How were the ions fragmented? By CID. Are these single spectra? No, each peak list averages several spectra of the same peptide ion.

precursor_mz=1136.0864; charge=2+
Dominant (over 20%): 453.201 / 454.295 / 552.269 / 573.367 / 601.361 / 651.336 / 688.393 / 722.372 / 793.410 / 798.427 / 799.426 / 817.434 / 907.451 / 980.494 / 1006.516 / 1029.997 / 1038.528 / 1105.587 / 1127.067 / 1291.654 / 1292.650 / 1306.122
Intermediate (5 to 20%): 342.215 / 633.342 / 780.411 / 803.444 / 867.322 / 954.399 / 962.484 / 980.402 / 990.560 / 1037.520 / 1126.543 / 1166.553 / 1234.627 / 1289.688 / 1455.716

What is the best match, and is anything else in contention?
1. LVQLFSEYGEVVNAAVVYDR | confident

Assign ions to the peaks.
[(453.20, "y3"), (454.30, "b4"), (552.27, "y4"), (573.37, "a5"), (601.36, "b5"), (651.34, "y5"), (688.39, "b6"), (722.37, "y6"), (793.41, "y7"), (799.43, "b7-H2O"), (817.43, "b7"), (907.45, "y8"), (962.48, "b8-H2O"), (980.49, "b8"), (1006.52, "y9"), (1030.00, "y18++"), (1037.52, "b9"), (1105.59, "y10"), (1127.07, "prec-H2O++"), (1166.55, "b10"), (1234.63, "y11"), (1291.65, "y12"), (1292.65, "y12 isotope")]

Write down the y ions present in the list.
y3, y4, y5, y6, y7, y8, y9, y10, y11, y12 and y18.

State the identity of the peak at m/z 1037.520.
m/z 1037.520 = b9; the first 9 residues (LVQLFSEYG), charge 1+.

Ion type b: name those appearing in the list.
b4, b5, b6, b7, b8, b9 and b10.